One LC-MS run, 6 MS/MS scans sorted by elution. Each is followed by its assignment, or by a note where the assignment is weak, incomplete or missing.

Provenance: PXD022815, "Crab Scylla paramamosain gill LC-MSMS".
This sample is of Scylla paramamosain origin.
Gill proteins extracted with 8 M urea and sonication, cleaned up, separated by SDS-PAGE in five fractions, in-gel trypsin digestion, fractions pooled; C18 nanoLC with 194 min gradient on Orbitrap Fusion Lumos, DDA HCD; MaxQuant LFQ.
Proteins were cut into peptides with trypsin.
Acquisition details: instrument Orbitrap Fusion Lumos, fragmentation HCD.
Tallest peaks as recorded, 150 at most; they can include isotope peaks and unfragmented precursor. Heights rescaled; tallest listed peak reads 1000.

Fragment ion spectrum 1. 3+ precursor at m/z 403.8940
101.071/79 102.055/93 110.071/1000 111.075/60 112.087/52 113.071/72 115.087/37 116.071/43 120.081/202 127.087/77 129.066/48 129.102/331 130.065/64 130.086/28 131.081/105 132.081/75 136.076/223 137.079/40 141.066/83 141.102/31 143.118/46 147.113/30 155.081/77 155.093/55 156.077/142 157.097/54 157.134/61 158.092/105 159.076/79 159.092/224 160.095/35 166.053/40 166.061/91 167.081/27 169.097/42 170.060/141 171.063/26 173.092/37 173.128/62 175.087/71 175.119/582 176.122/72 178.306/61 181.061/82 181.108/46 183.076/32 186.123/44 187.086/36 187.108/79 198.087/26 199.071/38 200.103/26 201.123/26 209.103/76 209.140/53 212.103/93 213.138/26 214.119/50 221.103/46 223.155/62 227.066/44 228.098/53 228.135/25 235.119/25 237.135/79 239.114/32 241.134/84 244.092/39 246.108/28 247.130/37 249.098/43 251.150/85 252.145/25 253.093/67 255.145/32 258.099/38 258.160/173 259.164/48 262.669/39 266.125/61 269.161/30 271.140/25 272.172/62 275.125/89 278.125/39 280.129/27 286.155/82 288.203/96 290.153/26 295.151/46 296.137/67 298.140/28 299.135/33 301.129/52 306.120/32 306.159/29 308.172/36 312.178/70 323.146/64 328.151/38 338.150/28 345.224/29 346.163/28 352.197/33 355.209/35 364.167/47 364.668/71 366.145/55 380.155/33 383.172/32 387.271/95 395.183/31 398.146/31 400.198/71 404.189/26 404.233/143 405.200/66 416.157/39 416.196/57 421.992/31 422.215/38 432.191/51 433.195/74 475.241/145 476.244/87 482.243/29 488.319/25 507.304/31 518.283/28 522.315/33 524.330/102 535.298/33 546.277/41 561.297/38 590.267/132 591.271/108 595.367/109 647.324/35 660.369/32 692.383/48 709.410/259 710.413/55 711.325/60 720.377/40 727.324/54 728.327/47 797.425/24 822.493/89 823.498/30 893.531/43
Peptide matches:
  ASGTAINAHVLR (confidence 99%)
Calculated mass: 1208.6626 Da; Precursor mass error: -2.0 ppm
Annotation:
y1: 175.119
y2: 288.203
y3: 387.271
y4: 524.330
y4^2: 262.669
y5: 595.367
y6: 709.410
y6^2: 355.209
y7: 822.493
y8: 893.531
b2: 159.076
b11^2: 518.283
y1-NH3: 158.092
y4-NH3: 507.304
y6-NH3: 692.383
b2-H2O: 141.066
b3-H2O: 198.087
b4-H2O: 299.135
a2: 131.081
int SGT-H2O: 228.098
int SGT: 246.108
int AHV: 308.172
int NAH: 323.146
int NAHV: 422.215
immonium H: 110.071
immonium R-NH3: 112.087
immonium H+i: 111.075
y1+i: 176.122
y6+i: 710.413
y7+i: 823.498

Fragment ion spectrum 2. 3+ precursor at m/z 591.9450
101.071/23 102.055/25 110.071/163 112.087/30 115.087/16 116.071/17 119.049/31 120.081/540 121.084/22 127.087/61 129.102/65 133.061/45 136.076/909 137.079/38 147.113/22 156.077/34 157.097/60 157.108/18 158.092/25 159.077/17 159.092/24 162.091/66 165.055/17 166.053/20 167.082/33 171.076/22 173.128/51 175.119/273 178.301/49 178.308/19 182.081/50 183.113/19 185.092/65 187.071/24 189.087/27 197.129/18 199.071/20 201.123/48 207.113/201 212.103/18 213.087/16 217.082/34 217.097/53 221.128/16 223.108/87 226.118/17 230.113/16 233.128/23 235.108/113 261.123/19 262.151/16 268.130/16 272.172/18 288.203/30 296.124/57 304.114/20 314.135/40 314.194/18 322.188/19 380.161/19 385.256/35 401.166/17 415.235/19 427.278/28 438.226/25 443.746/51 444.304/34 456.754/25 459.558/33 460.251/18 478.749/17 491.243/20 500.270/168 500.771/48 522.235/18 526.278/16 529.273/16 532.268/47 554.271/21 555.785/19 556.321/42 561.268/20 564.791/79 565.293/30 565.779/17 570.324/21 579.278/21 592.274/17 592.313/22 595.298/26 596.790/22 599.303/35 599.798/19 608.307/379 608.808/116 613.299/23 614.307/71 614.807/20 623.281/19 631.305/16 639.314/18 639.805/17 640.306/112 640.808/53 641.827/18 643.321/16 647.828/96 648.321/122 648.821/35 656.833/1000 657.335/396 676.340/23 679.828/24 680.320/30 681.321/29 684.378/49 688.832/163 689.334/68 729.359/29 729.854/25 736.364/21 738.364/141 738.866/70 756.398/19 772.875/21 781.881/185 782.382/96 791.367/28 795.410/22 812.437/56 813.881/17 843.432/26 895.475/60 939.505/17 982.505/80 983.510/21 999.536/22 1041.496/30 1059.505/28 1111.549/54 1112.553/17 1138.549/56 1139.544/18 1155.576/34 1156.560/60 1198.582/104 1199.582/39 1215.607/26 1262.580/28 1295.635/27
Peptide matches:
  FSYPSESM(+15.99)QQELRR (confidence 99%)
Calculated mass: 1772.8152 Da; Precursor mass error: -1.1 ppm; Protein match: Fructose-bisphosphate aldolase (O3P69_001657, A0AAW0UYP4); Position in protein: 5-18
Annotation:
y1: 175.119
y3: 444.304
y6^2: 415.235
y8^2: 532.268
y9^2: 596.790
y10^2: 640.306
y11^2: 688.832
y11^3: 459.558
y13^2: 813.881
b2: 235.108
y1-H2O: 157.108
y1-NH3: 158.092
y2-NH3: 314.194
y3-NH3: 427.278
y4-NH3: 556.321
y5-NH3: 684.378
y6-NH3: 812.437
y8-CH4SO: 999.536
y8-CH4SO^2: 500.270
y9-CH4SO^2: 564.791
y10-CH4SO: 1215.607
y10-NH3: 1262.580
y10-CH4SO^2: 608.307
y10-H2O^2: 631.305
y11-CH4SO^2: 656.833
y11-H2O^2: 679.828
y11-NH3^2: 680.320
y13-CH4SO^2: 781.881
b2-H2O: 217.097
b3-H2O: 380.161
a2: 207.113
int PSE-H2O: 296.124
int SES: 304.114
int PSE: 314.135
int PSES: 401.166
immonium Q: 101.071
immonium E: 102.055
immonium R-NH3: 112.087
immonium F: 120.081
immonium Y: 136.076
immonium F+i: 121.084
immonium Y+i: 137.079
y8-CH4SO^2+i: 500.771
y9-CH4SO^2+i: 565.293
y10-CH4SO^2+i: 608.808
y10^2+i: 640.808
y11-CH4SO^2+i: 657.335
y11^2+i: 689.334
y13-CH4SO^2+i: 782.382

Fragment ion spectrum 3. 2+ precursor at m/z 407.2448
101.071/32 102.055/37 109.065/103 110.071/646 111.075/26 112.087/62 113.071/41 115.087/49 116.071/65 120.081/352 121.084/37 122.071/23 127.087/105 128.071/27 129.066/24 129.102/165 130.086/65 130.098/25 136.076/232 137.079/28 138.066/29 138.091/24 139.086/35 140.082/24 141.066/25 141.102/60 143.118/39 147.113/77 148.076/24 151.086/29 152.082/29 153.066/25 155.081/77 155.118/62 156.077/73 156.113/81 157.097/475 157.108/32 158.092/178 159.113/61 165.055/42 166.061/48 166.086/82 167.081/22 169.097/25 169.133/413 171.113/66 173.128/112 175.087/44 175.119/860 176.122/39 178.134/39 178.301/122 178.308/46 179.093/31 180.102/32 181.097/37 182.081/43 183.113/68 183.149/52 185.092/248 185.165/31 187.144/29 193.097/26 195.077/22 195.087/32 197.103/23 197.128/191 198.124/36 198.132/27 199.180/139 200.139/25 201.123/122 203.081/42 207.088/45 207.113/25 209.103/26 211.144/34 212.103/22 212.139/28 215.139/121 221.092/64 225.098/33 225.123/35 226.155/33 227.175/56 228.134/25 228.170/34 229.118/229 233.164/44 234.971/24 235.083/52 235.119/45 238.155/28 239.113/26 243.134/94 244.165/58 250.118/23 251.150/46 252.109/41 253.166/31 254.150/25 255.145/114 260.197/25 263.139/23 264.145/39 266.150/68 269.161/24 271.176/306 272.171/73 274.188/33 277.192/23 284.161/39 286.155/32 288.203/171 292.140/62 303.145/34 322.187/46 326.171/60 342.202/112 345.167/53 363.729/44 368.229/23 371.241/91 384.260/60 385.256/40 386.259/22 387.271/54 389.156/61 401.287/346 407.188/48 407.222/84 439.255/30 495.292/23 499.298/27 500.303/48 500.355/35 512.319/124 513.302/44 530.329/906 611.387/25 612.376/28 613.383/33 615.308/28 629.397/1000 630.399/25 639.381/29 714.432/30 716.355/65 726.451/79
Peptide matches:
  SPVEIIR (confidence 99%)
Calculated mass: 812.4756 Da; Precursor mass error: -0.7 ppm
Annotation:
y1: 175.119
y2: 288.203
y3: 401.287
y4: 530.329
y5: 629.397
y6: 726.451
y6^2: 363.729
b2: 185.092
b3: 284.161
y1-H2O: 157.108
y1-NH3: 158.092
y2-NH3: 271.176
y3-NH3: 384.260
y4-H2O: 512.319
y4-NH3: 513.302
y5-H2O: 611.387
y5-NH3: 612.376
b2-H2O: 167.081
b3-H2O: 266.150
a2: 157.097
int PV-CO: 169.133
int PV: 197.128
int II-CO: 199.180
int VE-CO: 201.123
int EI-CO: 215.139
int EI-H2O: 225.123
int II: 227.175
int VE: 229.118
int EI: 243.134
int PVE: 326.171
int VEI: 342.202
int PVEI: 439.255
immonium E: 102.055
immonium R-NH3: 112.087
y1+i: 176.122
int PV+i: 198.132
y5+i: 630.399

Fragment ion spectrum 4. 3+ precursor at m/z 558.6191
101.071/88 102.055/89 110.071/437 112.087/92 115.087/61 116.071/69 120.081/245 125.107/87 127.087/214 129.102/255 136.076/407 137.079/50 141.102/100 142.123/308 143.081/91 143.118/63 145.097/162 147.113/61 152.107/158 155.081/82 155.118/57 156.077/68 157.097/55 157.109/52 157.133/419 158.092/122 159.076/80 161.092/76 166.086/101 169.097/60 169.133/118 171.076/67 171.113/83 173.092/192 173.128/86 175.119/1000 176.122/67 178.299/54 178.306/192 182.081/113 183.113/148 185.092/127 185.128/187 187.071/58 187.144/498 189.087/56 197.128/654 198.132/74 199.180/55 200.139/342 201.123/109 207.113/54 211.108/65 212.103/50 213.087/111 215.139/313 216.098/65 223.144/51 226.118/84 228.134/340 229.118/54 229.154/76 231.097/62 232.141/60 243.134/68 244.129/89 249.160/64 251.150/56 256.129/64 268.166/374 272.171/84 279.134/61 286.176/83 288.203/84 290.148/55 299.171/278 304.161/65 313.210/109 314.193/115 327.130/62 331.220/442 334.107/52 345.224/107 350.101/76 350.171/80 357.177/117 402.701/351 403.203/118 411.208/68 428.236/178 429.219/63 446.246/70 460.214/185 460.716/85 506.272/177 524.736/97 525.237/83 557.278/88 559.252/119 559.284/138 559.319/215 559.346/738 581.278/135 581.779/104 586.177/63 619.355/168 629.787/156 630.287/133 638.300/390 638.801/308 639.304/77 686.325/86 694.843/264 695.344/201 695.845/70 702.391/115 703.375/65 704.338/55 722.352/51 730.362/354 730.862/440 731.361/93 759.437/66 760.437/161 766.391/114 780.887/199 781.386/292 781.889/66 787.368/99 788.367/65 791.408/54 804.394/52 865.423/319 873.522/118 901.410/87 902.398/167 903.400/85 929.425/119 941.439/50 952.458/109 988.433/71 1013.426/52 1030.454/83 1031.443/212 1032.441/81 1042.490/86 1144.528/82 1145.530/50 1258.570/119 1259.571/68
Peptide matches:
  LTAINLENTEEN(+0.98)RR (confidence 75%)
  LTAINLEN(+0.98)TEENRR (confidence 20%)
The site of the modification is ambiguous.
Protein match: Fructose-bisphosphate aldolase (O3P69_001657, A0AAW0UYP4); Position in protein: 44-57
Annotation for the first candidate:
y1: 175.119
y2: 331.220
y3: 446.246
y5: 704.338
y7^2: 460.214
y8^2: 524.736
y9^2: 581.278
y10^2: 638.300
y11^2: 694.843
y12^2: 730.362
y13^2: 780.887
b2: 215.139
b3: 286.176
y1-H2O: 157.109
y1-NH3: 158.092
y2-H2O: 313.210
y2-NH3: 314.193
y3-H2O: 428.236
y3-NH3: 429.219
y4-H2O: 557.278
y5-H2O: 686.325
y6-H2O: 787.368
y7-H2O: 901.410
y7-NH3: 902.398
y8-H2O: 1030.454
y8-NH3: 1031.443
y9-NH3: 1144.528
y10-NH3: 1258.570
y10-NH3^2: 629.787
b2-H2O: 197.128
b3-H2O: 268.166
a2: 187.144
int AIN: 299.171
int NLE: 357.177
immonium E: 102.055
immonium R-NH3: 112.087
y1+i: 176.122
b2-H2O+i: 198.132
y7^2+i: 460.716
y8^2+i: 525.237
y9^2+i: 581.779
y10-NH3^2+i: 630.287
y10^2+i: 638.801
y10^2+2i: 639.304
y11^2+i: 695.344
y11^2+2i: 695.845
y12^2+i: 730.862
y12^2+2i: 731.361
y13^2+i: 781.386
y13^2+2i: 781.889
y6-H2O+i: 788.367
y7-NH3+i: 903.400
y8-NH3+i: 1032.441
y9-NH3+i: 1145.530
y10-NH3+i: 1259.571

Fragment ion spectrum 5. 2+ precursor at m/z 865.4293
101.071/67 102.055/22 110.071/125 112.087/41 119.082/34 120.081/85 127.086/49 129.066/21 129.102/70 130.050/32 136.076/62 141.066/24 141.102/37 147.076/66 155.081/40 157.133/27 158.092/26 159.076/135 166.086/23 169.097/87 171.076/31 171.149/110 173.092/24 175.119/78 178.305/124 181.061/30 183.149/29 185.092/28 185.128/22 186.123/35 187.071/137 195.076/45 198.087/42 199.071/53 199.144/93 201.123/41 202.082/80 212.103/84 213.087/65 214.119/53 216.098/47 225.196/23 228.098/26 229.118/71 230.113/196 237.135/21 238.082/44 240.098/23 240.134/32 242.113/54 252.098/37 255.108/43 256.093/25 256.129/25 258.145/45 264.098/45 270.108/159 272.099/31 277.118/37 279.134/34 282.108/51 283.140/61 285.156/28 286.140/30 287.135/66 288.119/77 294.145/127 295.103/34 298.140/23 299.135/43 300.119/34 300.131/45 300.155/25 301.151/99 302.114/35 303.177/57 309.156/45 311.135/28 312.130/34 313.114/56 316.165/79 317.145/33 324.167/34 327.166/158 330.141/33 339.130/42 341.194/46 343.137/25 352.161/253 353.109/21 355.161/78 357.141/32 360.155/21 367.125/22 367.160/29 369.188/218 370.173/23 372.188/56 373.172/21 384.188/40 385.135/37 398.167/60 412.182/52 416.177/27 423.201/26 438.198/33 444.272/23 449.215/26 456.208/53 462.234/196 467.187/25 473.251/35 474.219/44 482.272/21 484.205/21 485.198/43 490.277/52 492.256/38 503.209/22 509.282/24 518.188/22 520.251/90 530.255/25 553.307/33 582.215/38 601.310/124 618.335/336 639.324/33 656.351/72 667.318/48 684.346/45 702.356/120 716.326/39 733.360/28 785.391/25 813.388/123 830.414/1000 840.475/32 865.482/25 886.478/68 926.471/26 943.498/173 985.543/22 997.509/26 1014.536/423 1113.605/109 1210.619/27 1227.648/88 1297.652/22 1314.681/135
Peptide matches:
  DATQSNVAIPDRPAFQ (confidence 99%)
Calculated mass: 1728.8431 Da; Precursor mass error: +0.5 ppm
Annotation:
y1: 147.076
y2: 294.145
y4: 462.234
y5: 618.335
y6: 733.360
y7: 830.414
y8: 943.498
y9: 1014.536
y10: 1113.605
y11: 1227.648
y12: 1314.681
b2: 187.071
b3: 288.119
b4: 416.177
b5: 503.209
b7: 716.326
y1-H2O: 129.066
y1-NH3: 130.050
y2-NH3: 277.118
y5-NH3: 601.310
y7-NH3: 813.388
y8-NH3: 926.471
y11-NH3: 1210.619
y12-NH3: 1297.652
b3-H2O: 270.108
b4-H2O: 398.167
b5-H2O: 485.198
a2: 159.076
int PA-CO: 141.102
int AT-H2O: 155.081
int AI-CO: 157.133
int PA: 169.097
int AT: 173.092
int PD-CO: 185.092
int AI: 185.128
int NV-CO: 186.123
int QS-H2O: 198.087
int SN: 202.082
int TQ-H2O: 212.103
int PD: 213.087
int NV: 214.119
int QS: 216.098
int TQ: 230.113
int ATQ-H2O: 283.140
int NVA: 285.156
int TQS-H2O: 299.135
int ATQ: 301.151
int QSN-H2O: 312.130
int PAF: 316.165
int TQS: 317.145
int QSN: 330.141
int PDR: 369.188
int SNVA: 372.188
int IPDR: 482.272
int PDRPAF: 684.346
immonium Q: 101.071
immonium R-NH3: 112.087
immonium F: 120.081

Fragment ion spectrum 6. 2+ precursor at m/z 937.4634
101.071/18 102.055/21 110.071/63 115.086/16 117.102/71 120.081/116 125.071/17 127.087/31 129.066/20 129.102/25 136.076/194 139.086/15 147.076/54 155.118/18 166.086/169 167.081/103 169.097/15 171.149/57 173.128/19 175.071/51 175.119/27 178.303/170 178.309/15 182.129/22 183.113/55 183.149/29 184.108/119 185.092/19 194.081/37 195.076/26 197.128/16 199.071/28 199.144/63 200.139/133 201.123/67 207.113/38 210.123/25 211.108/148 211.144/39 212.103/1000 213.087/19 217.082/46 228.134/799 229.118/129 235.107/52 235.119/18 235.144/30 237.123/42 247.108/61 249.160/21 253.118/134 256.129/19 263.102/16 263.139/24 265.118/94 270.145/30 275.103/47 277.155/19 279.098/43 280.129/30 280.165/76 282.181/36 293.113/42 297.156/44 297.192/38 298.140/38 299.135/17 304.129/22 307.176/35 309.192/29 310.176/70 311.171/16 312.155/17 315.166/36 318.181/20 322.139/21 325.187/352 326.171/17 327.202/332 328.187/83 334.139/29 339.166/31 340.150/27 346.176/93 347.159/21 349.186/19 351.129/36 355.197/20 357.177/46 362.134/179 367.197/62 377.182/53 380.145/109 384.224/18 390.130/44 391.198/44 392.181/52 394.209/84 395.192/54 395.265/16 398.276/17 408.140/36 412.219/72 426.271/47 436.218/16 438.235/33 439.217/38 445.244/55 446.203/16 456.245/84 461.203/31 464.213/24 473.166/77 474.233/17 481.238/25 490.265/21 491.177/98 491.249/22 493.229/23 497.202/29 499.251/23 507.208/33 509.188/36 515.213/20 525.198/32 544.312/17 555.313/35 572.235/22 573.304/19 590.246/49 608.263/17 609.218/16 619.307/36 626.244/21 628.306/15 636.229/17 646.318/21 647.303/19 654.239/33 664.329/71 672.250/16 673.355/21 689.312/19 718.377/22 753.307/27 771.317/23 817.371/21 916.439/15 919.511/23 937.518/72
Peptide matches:
  VQVVEYDTYIPNLSSF (confidence 99%)
Calculated mass: 1872.9145 Da; Precursor mass error: -1.2 ppm; Protein match: Uncharacterized protein (O3P69_006805, A0AAW0U1C5); Position in protein: 82-97
Annotation:
y1: 166.086
y2: 253.118
y3: 340.150
y6: 664.329
b2: 228.134
b3: 327.202
b4: 426.271
b5: 555.313
b6: 718.377
y2-H2O: 235.107
y3-H2O: 322.139
y6-H2O: 646.318
y6-NH3: 647.303
b2-H2O: 210.123
b2-NH3: 211.108
b3-H2O: 309.192
b3-NH3: 310.176
b8-H2O: 916.439
a2: 200.139
a4: 398.276
int NLS-H2O: 297.156
int NLS: 315.166
int IPN: 325.187
int VVE: 328.187
int YDT-H2O: 362.134
int YDT: 380.145
int EYD-H2O: 390.130
int VEY: 392.181
int EYD: 408.140
int PNLS: 412.219
int QVVE: 456.245
int VVEY: 491.249
int DTYI: 493.229
int PNLSS: 499.251
int VEYD: 507.208
int EYDT: 509.188
immonium Q: 101.071
immonium E: 102.055
immonium F: 120.081
immonium Y: 136.076